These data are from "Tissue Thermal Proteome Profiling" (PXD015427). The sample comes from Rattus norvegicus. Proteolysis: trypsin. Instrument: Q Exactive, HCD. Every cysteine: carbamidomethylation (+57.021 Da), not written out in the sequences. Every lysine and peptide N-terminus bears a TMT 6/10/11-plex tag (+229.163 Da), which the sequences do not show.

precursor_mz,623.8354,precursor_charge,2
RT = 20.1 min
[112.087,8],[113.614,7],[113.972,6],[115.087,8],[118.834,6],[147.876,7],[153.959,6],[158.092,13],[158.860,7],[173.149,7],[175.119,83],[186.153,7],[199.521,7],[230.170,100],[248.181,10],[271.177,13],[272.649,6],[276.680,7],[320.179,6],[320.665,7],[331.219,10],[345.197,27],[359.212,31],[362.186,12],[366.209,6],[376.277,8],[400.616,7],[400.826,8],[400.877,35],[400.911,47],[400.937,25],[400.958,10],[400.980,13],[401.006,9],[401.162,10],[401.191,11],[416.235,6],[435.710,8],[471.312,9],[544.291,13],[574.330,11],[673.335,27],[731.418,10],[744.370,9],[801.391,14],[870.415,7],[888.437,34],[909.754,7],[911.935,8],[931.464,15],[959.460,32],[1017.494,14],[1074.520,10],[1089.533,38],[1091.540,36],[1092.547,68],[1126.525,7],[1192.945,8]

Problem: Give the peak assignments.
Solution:
m/z 112.087: imm R-NH3
m/z 158.092: y1-NH3
m/z 175.119: y1
m/z 230.170: whole tag
m/z 271.177: y2-NH3
m/z 331.219: a1
m/z 359.212: b1
m/z 416.235: b2
m/z 544.291: b3
m/z 574.330: y6
m/z 673.335: b4
m/z 744.370: b5
m/z 801.391: b6
m/z 870.415: b7-H2O
m/z 931.464: a8
m/z 959.460: b8

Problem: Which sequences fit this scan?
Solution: EGQEAGSALR
Reliability: near certain

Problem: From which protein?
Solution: Hermansky-Pudlak syndrome 1 homolog (Human), isoform CRA_a (Hps1, A6JHC0), residues 417 to 426.